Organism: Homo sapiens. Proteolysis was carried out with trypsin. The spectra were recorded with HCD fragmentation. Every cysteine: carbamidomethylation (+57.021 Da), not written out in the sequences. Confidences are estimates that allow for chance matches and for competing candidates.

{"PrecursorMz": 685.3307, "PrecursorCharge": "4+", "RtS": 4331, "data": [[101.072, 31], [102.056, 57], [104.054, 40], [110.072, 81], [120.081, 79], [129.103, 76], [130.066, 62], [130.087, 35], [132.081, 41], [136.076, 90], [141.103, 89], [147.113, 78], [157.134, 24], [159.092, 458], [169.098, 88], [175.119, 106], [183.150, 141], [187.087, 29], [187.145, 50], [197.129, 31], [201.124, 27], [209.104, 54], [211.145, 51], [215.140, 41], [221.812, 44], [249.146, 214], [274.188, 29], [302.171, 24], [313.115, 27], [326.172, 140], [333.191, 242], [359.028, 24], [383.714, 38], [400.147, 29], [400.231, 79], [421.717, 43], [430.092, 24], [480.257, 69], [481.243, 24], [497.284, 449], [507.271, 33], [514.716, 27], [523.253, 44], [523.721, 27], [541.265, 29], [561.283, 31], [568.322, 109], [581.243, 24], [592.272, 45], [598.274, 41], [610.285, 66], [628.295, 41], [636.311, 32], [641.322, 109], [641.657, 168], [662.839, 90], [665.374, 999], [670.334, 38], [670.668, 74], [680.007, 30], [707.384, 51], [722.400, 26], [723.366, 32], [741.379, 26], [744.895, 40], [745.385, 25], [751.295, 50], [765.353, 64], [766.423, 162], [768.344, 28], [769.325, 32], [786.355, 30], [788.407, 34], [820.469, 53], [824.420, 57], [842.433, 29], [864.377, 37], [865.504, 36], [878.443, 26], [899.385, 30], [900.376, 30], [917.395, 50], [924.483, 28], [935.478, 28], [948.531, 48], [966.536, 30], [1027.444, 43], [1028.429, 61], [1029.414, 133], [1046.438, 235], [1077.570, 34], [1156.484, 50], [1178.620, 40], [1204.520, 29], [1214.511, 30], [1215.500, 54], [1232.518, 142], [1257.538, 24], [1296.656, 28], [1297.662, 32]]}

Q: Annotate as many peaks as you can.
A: 665.37 y6, 159.09 imm. W, 497.28 y4, 333.19 y6(2+), 1046.44 b9, 249.15 y4(2+), 766.42 y7, 1232.52 b10, 183.15 int(PI-CO), 326.17 int(PID), 1029.41 b9-NH3, 568.32 y5, 175.12 y1, 141.10 int(PA-CO), 169.10 int(PA), 110.07 imm. H, 120.08 imm. F, 400.23 y3, 480.26 y4-NH3, 1028.43 b9-H2O, 102.06 imm. E, 209.10 int(AH), 1215.50 b10-NH3, 211.15 int(PI), 917.40 b8, 187.15 int(LT-CO), 948.53 y9-H2O, 598.27 b5, 215.14 int(LT), 104.05 imm. M, 744.90 y15-H2O(2+), 383.71 y7(2+), 1297.66 y13 iso1, 769.33 b7-NH3, 197.13 int(LT-H2O), 101.07 a1, 900.38 b8-NH3, 1214.51 b10-H2O, 966.54 y9, 899.39 b8-H2O, 786.36 b7, 1204.52 a10, 541.27 int(PIDGGT), 768.34 b7-H2O, 1296.66 y13, 523.72 b9(2+), 201.12 int(SL), 514.72 b9-H2O(2+), 745.39 y15-NH3(2+), 302.17 int(TSL), 581.24 b5-NH3

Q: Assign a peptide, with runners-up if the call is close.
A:
1. QNAHFSTMEWPIDGGTSLTPAPPQR (confident)

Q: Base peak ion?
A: The ion at m/z 665.374 is y6, corresponding to the last 6 residues (PAPPQR), charge 1+.